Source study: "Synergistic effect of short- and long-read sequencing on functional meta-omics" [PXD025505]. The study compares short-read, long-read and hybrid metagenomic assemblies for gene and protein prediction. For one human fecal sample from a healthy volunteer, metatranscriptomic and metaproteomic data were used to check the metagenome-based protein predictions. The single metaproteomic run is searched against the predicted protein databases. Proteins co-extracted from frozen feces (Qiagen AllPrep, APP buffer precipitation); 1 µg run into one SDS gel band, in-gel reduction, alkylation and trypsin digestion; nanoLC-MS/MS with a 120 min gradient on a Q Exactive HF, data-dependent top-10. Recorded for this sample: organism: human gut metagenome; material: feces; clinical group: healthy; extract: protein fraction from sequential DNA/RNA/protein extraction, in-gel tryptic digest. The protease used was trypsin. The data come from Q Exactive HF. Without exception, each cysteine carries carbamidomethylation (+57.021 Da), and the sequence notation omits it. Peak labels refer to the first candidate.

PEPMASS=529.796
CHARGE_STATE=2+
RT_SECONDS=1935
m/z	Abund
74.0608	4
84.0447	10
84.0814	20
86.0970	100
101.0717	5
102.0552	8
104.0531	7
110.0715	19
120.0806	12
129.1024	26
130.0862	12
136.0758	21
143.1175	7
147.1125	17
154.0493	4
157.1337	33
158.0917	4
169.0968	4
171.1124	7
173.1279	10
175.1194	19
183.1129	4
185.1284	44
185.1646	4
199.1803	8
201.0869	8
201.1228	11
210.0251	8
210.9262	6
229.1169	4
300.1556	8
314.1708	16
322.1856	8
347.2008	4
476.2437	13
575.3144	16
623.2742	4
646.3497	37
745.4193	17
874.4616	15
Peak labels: {"y1+ +R": 175.12, "y3+ +TA": 347.20, "y4+ +E": 476.24, "y5+ +V": 575.31, "y6+ +A": 646.35, "y7+ +V": 745.42, "y8+ +E": 874.46, "b2+ +LA": 185.13, "b3+ +E": 314.17, "y1-NH3+": 158.09, "a2+": 157.13, "int VA-CO": 143.12, "int VA": 171.11, "int AE": 201.09, "int EV-CO": 201.12, "int EV": 229.12, "int AEV": 300.16, "imm. T": 74.06, "imm. E-H2O": 84.04, "imm. L/I": 86.10, "imm. E": 102.06}
Peptide call: LAEVAVETAR
Assignment confidence: 99%
PTMs: none
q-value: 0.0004
Stretches of unproven order: L1-A2, T8-A9